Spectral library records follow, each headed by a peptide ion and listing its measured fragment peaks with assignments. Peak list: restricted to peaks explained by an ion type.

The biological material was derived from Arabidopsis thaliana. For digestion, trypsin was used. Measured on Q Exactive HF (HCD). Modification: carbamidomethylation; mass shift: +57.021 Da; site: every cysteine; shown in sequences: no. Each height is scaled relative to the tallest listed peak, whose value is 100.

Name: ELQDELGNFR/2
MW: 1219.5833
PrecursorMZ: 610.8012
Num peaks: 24
101.071 25 imm. Q
102.055 9 a1
120.081 28 imm. F
175.119 17 y1
215.139 58 a2
225.123 27 b2-H2O
227.066 5 internal DE-H2O
242.149 5 internal LQ
243.133 16 b2
244.092 16 internal QD
245.076 5 internal DE
322.188 15 y2
353.181 37 b3-H2O
373.134 6 internal QDE
436.229 11 y3
468.211 17 b4-H2O
480.730 26 y8-H2O(2+)
493.252 100 y4
606.337 56 y5
717.370 5 y6-H2O
735.378 37 y6
850.406 74 y7
961.435 10 y8-NH3
978.470 29 y8
P(correct): 99%

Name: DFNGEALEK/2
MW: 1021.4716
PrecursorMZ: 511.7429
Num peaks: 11
120.081 28 imm. F
129.102 19 y1-H2O
130.086 5 y1-NH3
147.113 10 y1
235.108 100 a2
263.104 5 b2
276.154 5 y2
460.276 8 y4
646.341 22 y6
743.358 19 y7-NH3
760.380 37 y7
P(correct): 99%

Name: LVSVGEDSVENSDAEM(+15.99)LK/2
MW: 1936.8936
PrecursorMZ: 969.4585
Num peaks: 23
102.055 15 imm. E
129.102 17 y1-H2O
147.113 41 y1
185.165 88 a2
213.160 100 b2
244.130 14 internal SVG
260.196 17 y2
282.182 93 b3-H2O
300.191 77 b3
381.251 60 b4-H2O
401.168 13 internal VGED
407.233 20 y3
536.276 18 y4
607.317 18 y5
809.374 24 y7
923.414 50 y8
988.457 16 y9-CH4SO
1034.456 17 y9-H2O
1052.457 87 y9
1151.528 23 y10
1238.569 21 y11
1353.589 51 y12
1539.644 48 y14
P(correct): 99%